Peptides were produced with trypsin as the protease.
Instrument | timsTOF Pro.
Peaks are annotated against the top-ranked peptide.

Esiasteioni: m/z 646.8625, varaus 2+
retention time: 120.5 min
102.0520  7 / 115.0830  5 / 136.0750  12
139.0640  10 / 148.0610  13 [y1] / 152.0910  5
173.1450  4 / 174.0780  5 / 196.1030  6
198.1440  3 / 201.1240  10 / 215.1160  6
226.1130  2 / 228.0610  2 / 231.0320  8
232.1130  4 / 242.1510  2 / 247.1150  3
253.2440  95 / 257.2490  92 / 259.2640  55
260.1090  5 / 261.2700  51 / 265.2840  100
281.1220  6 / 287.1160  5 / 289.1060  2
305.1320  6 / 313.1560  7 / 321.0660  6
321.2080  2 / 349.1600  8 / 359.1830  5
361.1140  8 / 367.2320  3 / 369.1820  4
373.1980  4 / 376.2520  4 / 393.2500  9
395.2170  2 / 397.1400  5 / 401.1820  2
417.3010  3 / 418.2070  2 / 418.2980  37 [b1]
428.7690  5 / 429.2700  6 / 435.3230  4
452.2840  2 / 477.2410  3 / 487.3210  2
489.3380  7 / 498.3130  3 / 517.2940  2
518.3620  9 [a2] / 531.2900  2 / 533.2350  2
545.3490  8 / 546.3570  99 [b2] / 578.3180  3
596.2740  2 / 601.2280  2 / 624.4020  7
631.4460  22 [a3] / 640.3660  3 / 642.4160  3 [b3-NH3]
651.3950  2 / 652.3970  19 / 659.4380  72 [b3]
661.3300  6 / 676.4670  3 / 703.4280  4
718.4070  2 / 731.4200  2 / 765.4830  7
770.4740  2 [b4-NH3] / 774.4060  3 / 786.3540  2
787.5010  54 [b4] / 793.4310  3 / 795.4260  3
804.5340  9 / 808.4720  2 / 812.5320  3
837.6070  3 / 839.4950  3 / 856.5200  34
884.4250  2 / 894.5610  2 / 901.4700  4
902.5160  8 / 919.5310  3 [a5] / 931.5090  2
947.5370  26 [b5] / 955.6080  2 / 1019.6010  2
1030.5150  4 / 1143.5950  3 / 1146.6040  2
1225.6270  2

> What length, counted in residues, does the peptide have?
The peptide is 8 residues long.

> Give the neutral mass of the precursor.
1291.710 Da = 2 × (m/z − 1.00728).

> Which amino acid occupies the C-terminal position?
Glutamate, symbol E.

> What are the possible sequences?
1. [TMTpro]-LQIQC[Carbamidomethyl]VVE	good, 95%

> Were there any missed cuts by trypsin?
No, none.

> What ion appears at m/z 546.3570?
m/z 546.3570 corresponds to b2, i.e. the first 2 residues (LQ), charge 1+.